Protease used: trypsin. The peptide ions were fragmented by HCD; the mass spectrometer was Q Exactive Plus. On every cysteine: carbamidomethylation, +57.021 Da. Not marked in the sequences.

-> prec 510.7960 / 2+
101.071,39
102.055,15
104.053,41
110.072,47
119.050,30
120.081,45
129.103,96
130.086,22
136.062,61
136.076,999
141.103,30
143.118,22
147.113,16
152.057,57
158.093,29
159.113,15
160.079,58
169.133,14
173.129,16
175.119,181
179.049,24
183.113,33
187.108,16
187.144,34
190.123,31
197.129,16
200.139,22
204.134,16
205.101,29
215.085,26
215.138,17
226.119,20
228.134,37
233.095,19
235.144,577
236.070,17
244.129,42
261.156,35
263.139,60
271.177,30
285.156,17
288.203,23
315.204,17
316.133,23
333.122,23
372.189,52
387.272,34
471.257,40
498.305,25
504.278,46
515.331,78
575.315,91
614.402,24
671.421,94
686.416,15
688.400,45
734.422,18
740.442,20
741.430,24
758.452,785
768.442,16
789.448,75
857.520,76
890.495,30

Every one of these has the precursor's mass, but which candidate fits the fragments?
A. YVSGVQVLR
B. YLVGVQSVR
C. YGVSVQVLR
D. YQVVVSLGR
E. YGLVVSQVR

Which one? A, YVSGVQVLR.

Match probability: 0.99
Fragment annotation:
101.071,Q immonium
136.076,Y immonium
158.093,y1-NH3
159.113,int(VS-CO)
175.119,y1
187.108,int(VS)
200.139,int(VQ-CO)
226.119,int(VSG-H2O)
228.134,int(VQ)
235.144,a2
244.129,int(VSG)
263.139,b2
271.177,y2-NH3
285.156,int(GVQ)
288.203,y2
372.189,int(SGVQ)
387.272,y3
498.305,y4-NH3
515.331,y4
614.402,y5
671.421,y6
740.442,y7-H2O
741.430,y7-NH3
758.452,y7
857.520,y8